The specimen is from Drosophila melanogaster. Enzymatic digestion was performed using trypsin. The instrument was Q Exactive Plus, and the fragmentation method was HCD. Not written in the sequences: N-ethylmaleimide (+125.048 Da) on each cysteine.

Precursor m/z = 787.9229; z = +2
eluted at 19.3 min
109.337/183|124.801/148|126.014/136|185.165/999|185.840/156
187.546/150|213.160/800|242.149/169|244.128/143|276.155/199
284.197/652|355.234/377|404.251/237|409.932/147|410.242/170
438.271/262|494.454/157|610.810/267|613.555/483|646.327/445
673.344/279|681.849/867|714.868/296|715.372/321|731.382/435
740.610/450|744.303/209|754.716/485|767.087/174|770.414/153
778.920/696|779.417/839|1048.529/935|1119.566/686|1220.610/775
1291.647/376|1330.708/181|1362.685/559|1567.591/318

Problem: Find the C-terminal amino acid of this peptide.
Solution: Lysine (K).

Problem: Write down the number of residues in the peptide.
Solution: It contains 15 residues.

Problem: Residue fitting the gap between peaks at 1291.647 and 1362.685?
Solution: Gap 71.038: alanine (A), residue mass 71.037.

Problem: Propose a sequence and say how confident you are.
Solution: IVAATAGNEDTKKEK (confidence 99%)

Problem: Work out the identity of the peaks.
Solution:
185.165  a2
213.160  b2
242.149  VAA internal
244.128  AAT internal
276.155  y2
284.197  b3
355.234  b4
404.251  y3
438.271  b5-H2O
610.810  y11++
646.327  y12++
681.849  y13++
714.868  b14++
715.372  b14++ iso1
731.382  y14++
778.920  precursor-H2O++
779.417  precursor-NH3++
1048.529  y9
1119.566  y10
1220.610  y11
1291.647  y12
1362.685  y13